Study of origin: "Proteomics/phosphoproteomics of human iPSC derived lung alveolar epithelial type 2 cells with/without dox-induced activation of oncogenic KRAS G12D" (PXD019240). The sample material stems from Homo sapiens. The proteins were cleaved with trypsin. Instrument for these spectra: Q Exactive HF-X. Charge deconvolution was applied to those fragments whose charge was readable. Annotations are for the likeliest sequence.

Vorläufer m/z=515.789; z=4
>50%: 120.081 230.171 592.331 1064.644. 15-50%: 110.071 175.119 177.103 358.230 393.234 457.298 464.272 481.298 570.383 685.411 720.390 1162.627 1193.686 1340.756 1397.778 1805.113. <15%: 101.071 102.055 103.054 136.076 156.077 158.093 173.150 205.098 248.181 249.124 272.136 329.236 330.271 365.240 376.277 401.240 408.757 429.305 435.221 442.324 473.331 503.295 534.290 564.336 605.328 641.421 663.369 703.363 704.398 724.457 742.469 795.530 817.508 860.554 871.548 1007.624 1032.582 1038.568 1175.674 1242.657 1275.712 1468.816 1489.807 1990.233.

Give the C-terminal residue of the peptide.
Residue: arginine (R).

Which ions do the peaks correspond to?
y1 = 175.119 | y4 = 503.295 | y5 = 860.554 | y6 = 1007.624 | y7 = 1064.644 | y8 = 1193.686 | y9 = 1340.756 | y10 = 1397.778 | y11 = 1468.816 | b1 = 393.234 | b2 = 464.272 | b3 = 592.331 | b4 = 663.369 | b5 = 720.390 | y1-NH3 = 158.093 | y2-NH3 = 272.136 | y8-H2O = 1175.674 | b5-NH3 = 703.363 | a1 = 365.240 | a3 = 564.336 | int. GF-CO = 177.103 | int. GF = 205.098 | Imm-Q = 101.071 | Imm-E = 102.055 | Imm-F = 120.081 | Imm-Y = 136.076 | whole tag = 230.171

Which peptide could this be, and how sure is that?
1. (tmt)-YAQAGFEGFK(tmt)TLNR	99%

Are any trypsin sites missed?
1, after K10.

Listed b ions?
b1, b2, b3, b4 and b5.